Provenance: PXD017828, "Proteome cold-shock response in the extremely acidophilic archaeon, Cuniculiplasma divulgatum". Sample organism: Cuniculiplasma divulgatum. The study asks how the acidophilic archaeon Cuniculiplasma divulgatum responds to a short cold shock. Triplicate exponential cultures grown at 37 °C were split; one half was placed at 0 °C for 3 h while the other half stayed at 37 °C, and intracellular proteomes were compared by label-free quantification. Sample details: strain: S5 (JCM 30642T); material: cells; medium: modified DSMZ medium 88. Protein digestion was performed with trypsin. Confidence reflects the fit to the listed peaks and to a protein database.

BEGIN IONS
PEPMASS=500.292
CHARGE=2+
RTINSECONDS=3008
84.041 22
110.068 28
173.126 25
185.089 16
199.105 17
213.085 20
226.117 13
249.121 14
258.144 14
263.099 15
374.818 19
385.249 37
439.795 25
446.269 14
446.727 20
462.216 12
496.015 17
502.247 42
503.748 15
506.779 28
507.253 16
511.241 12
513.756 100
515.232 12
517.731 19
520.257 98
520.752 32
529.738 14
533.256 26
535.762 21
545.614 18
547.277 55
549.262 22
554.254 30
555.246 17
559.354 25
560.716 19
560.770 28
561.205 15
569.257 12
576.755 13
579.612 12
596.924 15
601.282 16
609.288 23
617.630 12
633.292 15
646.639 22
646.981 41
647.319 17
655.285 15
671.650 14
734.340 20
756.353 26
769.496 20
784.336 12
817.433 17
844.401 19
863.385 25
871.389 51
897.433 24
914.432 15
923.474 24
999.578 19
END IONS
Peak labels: 446.269: y4 | 559.354: y5 | 769.496: y7 | 385.249: y7^2+ | 213.085: b2-H2O | 999.578: precursor
Peptide candidates:
1. ETPILTGIR [0.90]
PTMs: none | Calculated monoisotopic mass: 998.5760 Da | Explained intensity: 9% | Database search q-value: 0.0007 | Precursor neutral mass: 998.569 Da | Order not fixed by the main ion series: E1-T2, P3-I4, T6-R9